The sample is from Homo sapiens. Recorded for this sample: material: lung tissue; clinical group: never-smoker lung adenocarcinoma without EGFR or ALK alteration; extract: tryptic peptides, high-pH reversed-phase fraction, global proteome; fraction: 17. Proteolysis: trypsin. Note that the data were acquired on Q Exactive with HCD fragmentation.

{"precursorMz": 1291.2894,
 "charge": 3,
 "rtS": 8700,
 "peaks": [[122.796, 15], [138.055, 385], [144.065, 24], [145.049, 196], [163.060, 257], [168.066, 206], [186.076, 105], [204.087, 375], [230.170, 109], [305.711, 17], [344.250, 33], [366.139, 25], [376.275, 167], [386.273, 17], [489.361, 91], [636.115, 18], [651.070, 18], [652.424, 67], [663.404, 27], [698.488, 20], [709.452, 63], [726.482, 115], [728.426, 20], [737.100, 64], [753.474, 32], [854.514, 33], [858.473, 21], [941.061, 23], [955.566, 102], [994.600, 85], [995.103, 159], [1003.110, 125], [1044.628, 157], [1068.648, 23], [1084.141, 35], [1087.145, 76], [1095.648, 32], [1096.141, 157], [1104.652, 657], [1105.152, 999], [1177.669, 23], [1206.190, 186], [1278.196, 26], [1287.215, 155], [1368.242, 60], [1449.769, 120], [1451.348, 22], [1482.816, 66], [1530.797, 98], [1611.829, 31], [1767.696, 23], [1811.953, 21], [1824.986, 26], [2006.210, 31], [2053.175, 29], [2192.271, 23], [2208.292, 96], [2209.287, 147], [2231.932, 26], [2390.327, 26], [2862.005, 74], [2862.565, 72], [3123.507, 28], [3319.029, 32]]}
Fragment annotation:
y1 +K[TMT6plex]: 376.28
y2 +L: 489.36
y3 +Y: 652.42
y4 +T: 753.47
y5 +T: 854.51
y6 +T: 955.57
y7 +I: 1068.65
b1 +[TMT6plex]-R: 386.27
b4 +NIL: 726.48
b4-NH3: 709.45
a4: 698.49
HexNAc fragment: 138.06
HexNAc fragment: 144.07
HexNAc-2H2O: 168.07
HexNAc-H2O: 186.08
HexNAc: 204.09
HexHexNAc: 366.14
Y3^3: 858.47
Y0^2: 1003.11
Y1^2: 1104.65
Y2^2: 1206.19
Y3^2: 1287.22
Y4^2: 1368.24
Y1: 2208.29
cleaved tag: 230.17
Y1^2 iso1: 1105.15
Y1 iso1: 2209.29
Peptide matches: {"[TMT6plex]-RNILPNITTTYLK[TMT6plex] with an N-glycan of about 1865 Da, composition not settled, taking the precursor as the M+2 isotope peak": "good"}